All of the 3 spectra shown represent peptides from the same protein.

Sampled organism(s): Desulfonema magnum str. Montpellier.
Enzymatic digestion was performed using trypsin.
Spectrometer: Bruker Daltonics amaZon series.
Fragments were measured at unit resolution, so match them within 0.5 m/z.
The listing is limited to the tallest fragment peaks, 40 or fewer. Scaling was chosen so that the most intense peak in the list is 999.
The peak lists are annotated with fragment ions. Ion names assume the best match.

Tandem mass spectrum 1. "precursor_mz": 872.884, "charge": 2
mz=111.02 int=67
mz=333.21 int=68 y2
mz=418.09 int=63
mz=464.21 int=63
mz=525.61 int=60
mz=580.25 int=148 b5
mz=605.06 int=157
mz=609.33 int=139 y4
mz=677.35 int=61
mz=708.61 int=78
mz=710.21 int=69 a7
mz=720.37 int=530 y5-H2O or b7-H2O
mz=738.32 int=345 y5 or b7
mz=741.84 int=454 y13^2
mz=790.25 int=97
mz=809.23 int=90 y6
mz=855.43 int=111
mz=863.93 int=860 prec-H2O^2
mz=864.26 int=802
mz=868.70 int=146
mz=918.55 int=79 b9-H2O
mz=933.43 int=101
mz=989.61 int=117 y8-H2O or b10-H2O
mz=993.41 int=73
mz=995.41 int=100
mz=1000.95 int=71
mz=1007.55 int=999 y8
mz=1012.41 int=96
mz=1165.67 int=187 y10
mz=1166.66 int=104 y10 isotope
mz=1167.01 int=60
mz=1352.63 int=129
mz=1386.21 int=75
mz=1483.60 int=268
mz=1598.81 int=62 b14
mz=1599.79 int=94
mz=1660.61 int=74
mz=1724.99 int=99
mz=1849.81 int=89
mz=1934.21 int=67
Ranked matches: {"VYMGEGTPTAEEFWK": "99%"}

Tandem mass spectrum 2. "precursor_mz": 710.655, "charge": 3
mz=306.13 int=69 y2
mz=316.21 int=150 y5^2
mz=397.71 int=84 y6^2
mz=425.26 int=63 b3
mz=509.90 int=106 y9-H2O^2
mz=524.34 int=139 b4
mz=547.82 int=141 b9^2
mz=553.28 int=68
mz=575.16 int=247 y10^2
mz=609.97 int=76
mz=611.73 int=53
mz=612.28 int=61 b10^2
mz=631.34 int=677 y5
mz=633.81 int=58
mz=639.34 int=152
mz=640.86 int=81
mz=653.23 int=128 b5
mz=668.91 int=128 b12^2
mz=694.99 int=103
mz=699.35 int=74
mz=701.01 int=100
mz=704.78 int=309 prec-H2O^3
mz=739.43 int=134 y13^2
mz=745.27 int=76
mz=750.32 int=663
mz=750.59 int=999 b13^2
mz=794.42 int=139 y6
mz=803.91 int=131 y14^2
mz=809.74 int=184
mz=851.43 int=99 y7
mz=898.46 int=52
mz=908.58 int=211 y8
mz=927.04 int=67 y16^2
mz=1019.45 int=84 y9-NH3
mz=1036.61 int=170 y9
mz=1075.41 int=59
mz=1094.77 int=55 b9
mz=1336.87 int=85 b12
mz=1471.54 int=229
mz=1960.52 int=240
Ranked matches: {"NYFVEDNVLQGGYPLDMR": "99%"}

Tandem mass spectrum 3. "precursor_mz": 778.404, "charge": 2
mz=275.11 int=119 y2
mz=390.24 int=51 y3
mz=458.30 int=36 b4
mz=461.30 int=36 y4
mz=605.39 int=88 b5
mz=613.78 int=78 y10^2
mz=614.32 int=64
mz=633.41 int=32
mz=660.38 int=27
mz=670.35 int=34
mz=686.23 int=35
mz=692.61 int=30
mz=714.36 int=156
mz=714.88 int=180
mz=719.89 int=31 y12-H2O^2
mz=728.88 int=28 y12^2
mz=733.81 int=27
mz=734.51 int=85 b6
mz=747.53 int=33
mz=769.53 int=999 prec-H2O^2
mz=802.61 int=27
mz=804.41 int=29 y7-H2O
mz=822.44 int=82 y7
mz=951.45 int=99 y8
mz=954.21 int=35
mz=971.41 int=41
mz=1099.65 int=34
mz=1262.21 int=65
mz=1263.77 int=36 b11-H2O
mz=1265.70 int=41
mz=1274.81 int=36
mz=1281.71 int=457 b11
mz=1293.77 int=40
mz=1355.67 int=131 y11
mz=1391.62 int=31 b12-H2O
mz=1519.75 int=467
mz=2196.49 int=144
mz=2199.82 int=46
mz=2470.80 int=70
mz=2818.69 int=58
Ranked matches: {"VTEKFEMTEADKK": "99%"}

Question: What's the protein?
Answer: sulfate adenylyltransferase (sat, A0A975BU56).

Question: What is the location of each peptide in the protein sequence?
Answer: VTEKFEMTEADKK (119-131), VYMGEGTPTAEEFWK (137-151), NYFVEDNVLQGGYPLDMR (265-282).

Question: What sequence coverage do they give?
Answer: Residues covered: 46; residues in the protein: 424; coverage: 11%.